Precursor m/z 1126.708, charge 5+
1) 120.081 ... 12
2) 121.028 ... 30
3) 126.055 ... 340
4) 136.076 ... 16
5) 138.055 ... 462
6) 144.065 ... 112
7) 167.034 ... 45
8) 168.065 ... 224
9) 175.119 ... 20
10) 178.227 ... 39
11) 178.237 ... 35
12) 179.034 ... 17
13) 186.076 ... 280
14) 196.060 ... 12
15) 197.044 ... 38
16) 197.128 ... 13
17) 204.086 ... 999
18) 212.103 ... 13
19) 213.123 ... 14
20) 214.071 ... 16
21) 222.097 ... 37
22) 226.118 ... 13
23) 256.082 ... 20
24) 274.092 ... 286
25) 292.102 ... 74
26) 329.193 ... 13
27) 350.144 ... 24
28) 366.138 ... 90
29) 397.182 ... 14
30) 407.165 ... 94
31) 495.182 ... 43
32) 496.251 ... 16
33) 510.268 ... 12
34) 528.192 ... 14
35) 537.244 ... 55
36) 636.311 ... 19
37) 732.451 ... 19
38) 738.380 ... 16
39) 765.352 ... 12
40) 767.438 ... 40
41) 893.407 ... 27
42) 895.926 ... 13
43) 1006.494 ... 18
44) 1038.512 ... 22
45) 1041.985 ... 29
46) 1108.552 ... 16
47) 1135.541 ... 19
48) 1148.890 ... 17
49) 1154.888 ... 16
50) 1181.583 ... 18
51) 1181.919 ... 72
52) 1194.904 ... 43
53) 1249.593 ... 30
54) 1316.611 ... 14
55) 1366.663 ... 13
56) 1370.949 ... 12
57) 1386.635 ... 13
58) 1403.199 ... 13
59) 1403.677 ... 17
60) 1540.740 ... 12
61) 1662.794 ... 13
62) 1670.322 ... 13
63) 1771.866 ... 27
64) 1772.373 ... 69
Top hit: VPNNALEGLENLTALYLQHNEIQEVGSSMR plus an N-glycan near 2288 Da; its composition is open, taking the precursor as the M+2 isotope peak (prob. 90%)
Peak assignments: 175.12 is y(1), 537.24 is y(5), 636.31 is y(6), 765.35 is y(7), 893.41 is y(8), 1006.49 is y(9), 1135.54 is y(10), 1249.59 is y(11), 1386.64 is y(12), 895.93 is y(15)++, 1038.51 is y(18)++, 197.13 is b(2), 496.25 is b(5), 738.38 is b(7), 138.06 is ox HexNAc fragment, 144.07 is ox HexNAc fragment, 168.07 is ox HexNAc-2H2O, 186.08 is ox HexNAc-H2O, 204.09 is ox HexNAc, 274.09 is ox NeuAc-H2O, 292.10 is ox NeuAc, 366.14 is ox HexHexNAc, 528.19 is ox Hex2HexNAc, 1181.58 is Y1+++, 1670.32 is Y0++, 1771.87 is Y1++, 212.10 is internal PN, 397.18 is internal PNNA, 510.27 is internal PNNAL, 136.08 is imm Y, 1181.92 is Y1+++ isotope, 1772.37 is Y1++ isotope

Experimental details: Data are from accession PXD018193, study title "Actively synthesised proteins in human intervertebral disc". Taxonomy: Homo sapiens. Conditions of this sample: material: annulus fibrosus; treatment: ex vivo explant culture with heavy arginine and lysine in hypoxia (1% oxygen); time: 7 days; medium: arginine- and lysine-free alpha-MEM with 10% dialysed FBS, Arg6 and Lys4. Cleaved with trypsin. Fragment spectra were generated by HCD and measured on Orbitrap Fusion Lumos.